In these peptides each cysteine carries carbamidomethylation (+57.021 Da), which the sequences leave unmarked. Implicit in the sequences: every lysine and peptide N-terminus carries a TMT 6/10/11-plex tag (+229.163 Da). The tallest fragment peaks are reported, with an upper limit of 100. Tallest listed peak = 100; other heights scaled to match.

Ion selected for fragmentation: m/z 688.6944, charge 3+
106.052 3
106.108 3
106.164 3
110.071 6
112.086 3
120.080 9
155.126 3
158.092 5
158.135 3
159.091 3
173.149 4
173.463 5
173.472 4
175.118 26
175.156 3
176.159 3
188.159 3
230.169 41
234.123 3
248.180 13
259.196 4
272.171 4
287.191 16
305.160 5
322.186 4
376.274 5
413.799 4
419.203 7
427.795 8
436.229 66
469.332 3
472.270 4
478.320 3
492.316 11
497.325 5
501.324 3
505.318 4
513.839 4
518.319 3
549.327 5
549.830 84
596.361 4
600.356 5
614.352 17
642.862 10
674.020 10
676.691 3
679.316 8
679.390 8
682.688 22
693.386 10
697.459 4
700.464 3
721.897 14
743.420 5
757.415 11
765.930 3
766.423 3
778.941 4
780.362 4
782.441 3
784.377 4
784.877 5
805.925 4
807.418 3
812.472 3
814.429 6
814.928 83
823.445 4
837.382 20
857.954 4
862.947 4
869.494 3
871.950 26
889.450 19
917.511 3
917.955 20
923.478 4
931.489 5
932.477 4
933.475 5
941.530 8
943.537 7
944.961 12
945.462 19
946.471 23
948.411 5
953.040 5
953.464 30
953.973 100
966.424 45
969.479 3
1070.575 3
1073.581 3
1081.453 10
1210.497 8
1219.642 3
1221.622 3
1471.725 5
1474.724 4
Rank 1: GPLKEDEGTGADNFR (near certain, 99%)
Modified residues: only the fixed ones; Theoretical neutral mass: 2063.0689 Da; Precursor mass error: -3.7 ppm; Intensity explained: 58%; Cleavages seen: 13 of 14; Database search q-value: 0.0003; From protein: Urease (CTHT_0060560, G0SF25); Position in protein: 660-674; Precursor neutral mass: 2063.061 Da; Order not shown by the fragments: P2-L3
Peak identities: 549.830 is b6++, 814.928 is b12++, 436.229 is y3, 966.424 is y9, 230.169 is cleaved tag, 871.950 is b13++, 175.118 is y1, 682.688 is parent-H2O+++, 837.382 is y8, 889.450 is y14++, 614.352 is b7++, 287.191 is b1, 721.897 is b10++, 757.415 is b11++, 492.316 is b5++, 1081.453 is y10, 642.862 is b8++, 693.386 is b9++, 120.080 is imm F, 679.316 is y6, 427.795 is b4++, 1210.497 is y11, 784.877 is y12++ M+1, 497.325 is b3, 948.411 is y9-H2O, 305.160 is y2-NH3, 158.092 is y1-NH3, 784.377 is y12++, 322.186 is y2, 780.362 is y7, 259.196 is a1, 862.947 is b13-H2O++, 805.925 is b12-H2O++, 469.332 is a3, 112.086 is imm R-NH3, 812.472 is int. PLKED

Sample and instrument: This sample is of Thermochaetoides thermophila origin. Conditions of this sample: strain: CGMCC 3.17990; material: mycelium; medium: CCM medium; time: 3 days growth; temperature: 30, 50 and 55 °C mixed in one TMT set; fraction: 7. Peptides were generated by digestion with trypsin. Data were collected with HCD fragmentation on Q Exactive Plus.